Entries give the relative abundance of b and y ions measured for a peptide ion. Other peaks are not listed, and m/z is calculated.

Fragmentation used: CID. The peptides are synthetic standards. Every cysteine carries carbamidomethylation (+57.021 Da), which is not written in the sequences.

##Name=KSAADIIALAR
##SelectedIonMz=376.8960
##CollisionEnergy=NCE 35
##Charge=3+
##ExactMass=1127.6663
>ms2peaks
pico m/z 123.582, int. 1 = y2^2
pico m/z 144.089, int. 1 = b3^2
pico m/z 175.119, int. 21 = y1
pico m/z 180.124, int. 24 = y3^2
pico m/z 215.642, int. 147 = y4^2
pico m/z 237.121, int. 1 = b5^2
pico m/z 246.156, int. 188 = y2
pico m/z 272.184, int. 268 = y5^2
pico m/z 287.171, int. 1 = b3
pico m/z 293.663, int. 58 = b6^2
pico m/z 328.726, int. 12 = y6^2
pico m/z 350.205, int. 467 = b7^2
pico m/z 358.208, int. 38 = b4
pico m/z 359.240, int. 342 = y3
pico m/z 385.724, int. 297 = b8^2
pico m/z 386.240, int. 297 = y7^2
pico m/z 421.758, int. 1 = y8^2
pico m/z 430.277, int. 1000 = y4
pico m/z 442.266, int. 188 = b9^2
pico m/z 457.277, int. 1 = y9^2
pico m/z 473.235, int. 81 = b5
pico m/z 477.785, int. 29 = b10^2
pico m/z 500.793, int. 8 = y10^2
pico m/z 543.361, int. 90 = y5
pico m/z 586.320, int. 642 = b6
pico m/z 656.445, int. 2 = y6
pico m/z 699.404, int. 155 = b7
pico m/z 770.441, int. 49 = b8
pico m/z 771.472, int. 21 = y7
pico m/z 842.509, int. 1 = y8
pico m/z 883.525, int. 1 = b9
$$$$

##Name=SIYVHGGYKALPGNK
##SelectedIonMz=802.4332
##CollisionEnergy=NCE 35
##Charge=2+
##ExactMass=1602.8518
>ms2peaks
pico m/z 261.156, int. 18 = y2
pico m/z 318.177, int. 25 = y3
pico m/z 364.187, int. 112 = b3
pico m/z 364.227, int. 112 = y7^2
pico m/z 415.230, int. 562 = y4
pico m/z 439.214, int. 2 = b8^2
pico m/z 463.255, int. 32 = b4
pico m/z 474.269, int. 1 = y9^2
pico m/z 502.780, int. 15 = y10^2
pico m/z 503.261, int. 7 = b9^2
pico m/z 528.314, int. 69 = y5
pico m/z 538.780, int. 11 = b10^2
pico m/z 571.309, int. 302 = y11^2
pico m/z 595.322, int. 8 = b11^2
pico m/z 599.351, int. 96 = y6
pico m/z 600.314, int. 158 = b5
pico m/z 620.844, int. 178 = y12^2
pico m/z 643.848, int. 23 = b12^2
pico m/z 657.336, int. 71 = b6
pico m/z 672.359, int. 18 = b13^2
pico m/z 702.375, int. 347 = y13^2
pico m/z 714.357, int. 41 = b7
pico m/z 727.446, int. 132 = y7
pico m/z 729.380, int. 55 = b14^2
pico m/z 877.420, int. 104 = b8
pico m/z 890.509, int. 42 = y8
pico m/z 947.531, int. 124 = y9
pico m/z 1004.552, int. 510 = y10
pico m/z 1005.515, int. 279 = b9
pico m/z 1076.552, int. 50 = b10
pico m/z 1141.611, int. 359 = y11
pico m/z 1189.636, int. 1000 = b11
pico m/z 1240.680, int. 43 = y12
pico m/z 1286.689, int. 22 = b12
pico m/z 1343.711, int. 21 = b13
pico m/z 1403.743, int. 16 = y13
pico m/z 1457.754, int. 13 = b14
$$$$

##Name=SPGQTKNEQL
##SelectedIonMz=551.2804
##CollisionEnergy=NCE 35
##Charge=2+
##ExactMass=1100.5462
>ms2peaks
pico m/z 185.092, int. 85 = b2
pico m/z 242.114, int. 183 = b3
pico m/z 260.160, int. 93 = y2
pico m/z 300.161, int. 2 = b6^2
pico m/z 316.174, int. 1 = y5^2
pico m/z 357.182, int. 28 = b7^2
pico m/z 370.172, int. 339 = b4
pico m/z 421.704, int. 164 = b8^2
pico m/z 430.727, int. 382 = y7^2
pico m/z 459.238, int. 322 = y8^2
pico m/z 471.220, int. 197 = b5
pico m/z 485.733, int. 1000 = b9^2
pico m/z 503.246, int. 64 = y4
pico m/z 507.764, int. 394 = y9^2
pico m/z 599.315, int. 115 = b6
pico m/z 631.341, int. 165 = y5
pico m/z 713.358, int. 76 = b7
pico m/z 732.389, int. 479 = y6
pico m/z 842.400, int. 399 = b8
pico m/z 860.447, int. 69 = y7
pico m/z 917.469, int. 247 = y8
pico m/z 970.459, int. 108 = b9
$$$$

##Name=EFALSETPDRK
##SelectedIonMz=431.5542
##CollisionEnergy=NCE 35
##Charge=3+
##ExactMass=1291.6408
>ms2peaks
pico m/z 147.113, int. 1 = y1
pico m/z 152.111, int. 1 = y2^2
pico m/z 209.624, int. 1 = y3^2
pico m/z 258.150, int. 12 = y4^2
pico m/z 277.118, int. 3 = b2
pico m/z 303.214, int. 5 = y2
pico m/z 308.674, int. 33 = y5^2
pico m/z 348.155, int. 1 = b3
pico m/z 373.196, int. 94 = y6^2
pico m/z 416.712, int. 1000 = y7^2
pico m/z 461.239, int. 1 = b4
pico m/z 473.254, int. 186 = y8^2
pico m/z 508.772, int. 178 = y9^2
pico m/z 515.294, int. 2 = y4
pico m/z 548.271, int. 1 = b5
pico m/z 573.775, int. 1 = b10^2
pico m/z 582.306, int. 2 = y10^2
pico m/z 616.341, int. 1 = y5
pico m/z 677.314, int. 1 = b6
pico m/z 745.384, int. 1 = y6
pico m/z 778.362, int. 1 = b7
pico m/z 832.416, int. 1 = y7
pico m/z 990.441, int. 1 = b9
$$$$

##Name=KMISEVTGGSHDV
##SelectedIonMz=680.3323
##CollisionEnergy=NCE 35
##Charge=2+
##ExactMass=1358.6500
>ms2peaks
pico m/z 233.113, int. 12 = y2
pico m/z 260.143, int. 47 = b2
pico m/z 286.127, int. 29 = y6^2
pico m/z 370.172, int. 64 = y3
pico m/z 373.227, int. 91 = b3
pico m/z 386.185, int. 17 = y8^2
pico m/z 395.212, int. 26 = b7^2
pico m/z 423.723, int. 21 = b8^2
pico m/z 452.234, int. 37 = b9^2
pico m/z 457.204, int. 35 = y4
pico m/z 460.259, int. 32 = b4
pico m/z 494.223, int. 28 = y10^2
pico m/z 514.226, int. 94 = y5
pico m/z 550.765, int. 109 = y11^2
pico m/z 564.279, int. 246 = b11^2
pico m/z 571.247, int. 273 = y6
pico m/z 589.301, int. 137 = b5
pico m/z 616.285, int. 218 = y12^2
pico m/z 621.793, int. 921 = b12^2
pico m/z 672.295, int. 1000 = y7
pico m/z 688.370, int. 87 = b6
pico m/z 771.363, int. 169 = y8
pico m/z 789.417, int. 127 = b7
pico m/z 846.439, int. 53 = b8
pico m/z 900.406, int. 77 = y9
pico m/z 903.460, int. 45 = b9
pico m/z 987.438, int. 301 = y10
pico m/z 990.492, int. 112 = b10
pico m/z 1100.522, int. 255 = y11
pico m/z 1127.551, int. 38 = b11
pico m/z 1231.562, int. 242 = y12
pico m/z 1242.578, int. 2 = b12
$$$$

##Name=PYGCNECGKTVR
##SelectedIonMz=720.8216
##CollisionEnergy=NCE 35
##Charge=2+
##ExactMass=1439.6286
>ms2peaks
pico m/z 261.123, int. 76 = b2
pico m/z 274.187, int. 77 = y2
pico m/z 318.145, int. 65 = b3
pico m/z 375.235, int. 333 = y3
pico m/z 425.216, int. 4 = y7^2
pico m/z 478.175, int. 102 = b4
pico m/z 482.237, int. 26 = y8^2
pico m/z 503.330, int. 67 = y4
pico m/z 560.352, int. 234 = y5
pico m/z 562.253, int. 92 = y9^2
pico m/z 584.232, int. 9 = b10^2
pico m/z 590.763, int. 1000 = y10^2
pico m/z 592.218, int. 65 = b5
pico m/z 633.766, int. 7 = b11^2
pico m/z 672.295, int. 917 = y11^2
pico m/z 849.425, int. 183 = y7
pico m/z 881.292, int. 30 = b7
pico m/z 938.313, int. 36 = b8
pico m/z 963.468, int. 337 = y8
pico m/z 1066.408, int. 182 = b9
pico m/z 1123.498, int. 100 = y9
pico m/z 1167.456, int. 26 = b10
pico m/z 1180.520, int. 531 = y10
pico m/z 1266.524, int. 128 = b11
pico m/z 1343.583, int. 49 = y11
$$$$

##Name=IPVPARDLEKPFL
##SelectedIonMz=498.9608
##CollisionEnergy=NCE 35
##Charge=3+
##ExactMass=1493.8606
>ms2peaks
pico m/z 211.144, int. 159 = b2
pico m/z 252.663, int. 1 = y4^2
pico m/z 279.170, int. 6 = y2
pico m/z 310.213, int. 128 = b3
pico m/z 317.705, int. 2 = b6^2
pico m/z 373.726, int. 4 = y6^2
pico m/z 375.219, int. 14 = b7^2
pico m/z 376.223, int. 94 = y3
pico m/z 407.265, int. 5 = b4
pico m/z 431.761, int. 7 = b8^2
pico m/z 478.302, int. 3 = b5
pico m/z 504.318, int. 27 = y4
pico m/z 509.290, int. 4 = y8^2
pico m/z 544.809, int. 31 = y9^2
pico m/z 560.330, int. 17 = b10^2
pico m/z 608.856, int. 4 = b11^2
pico m/z 633.361, int. 27 = y5
pico m/z 634.404, int. 28 = b6
pico m/z 642.869, int. 1000 = y11^2
pico m/z 682.390, int. 57 = b12^2
pico m/z 746.445, int. 19 = y6
pico m/z 749.430, int. 4 = b7
pico m/z 861.472, int. 6 = y7
pico m/z 862.515, int. 3 = b8
pico m/z 991.557, int. 1 = b9
pico m/z 1017.573, int. 1 = y8
pico m/z 1088.610, int. 1 = y9
pico m/z 1119.652, int. 1 = b10
pico m/z 1185.663, int. 13 = y10
$$$$

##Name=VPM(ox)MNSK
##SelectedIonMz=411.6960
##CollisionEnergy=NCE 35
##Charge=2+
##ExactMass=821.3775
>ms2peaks
pico m/z 147.113, int. 9 = y1
pico m/z 197.128, int. 27 = b2
pico m/z 234.145, int. 5 = y2
pico m/z 240.118, int. 2 = y4^2
pico m/z 313.635, int. 32 = y5^2
pico m/z 344.164, int. 7 = b3
pico m/z 348.188, int. 7 = y3
pico m/z 362.162, int. 1000 = y6^2
pico m/z 475.204, int. 12 = b4
pico m/z 479.228, int. 15 = y4
pico m/z 589.247, int. 8 = b5
pico m/z 626.264, int. 109 = y5
pico m/z 676.279, int. 11 = b6
pico m/z 723.316, int. 97 = y6
$$$$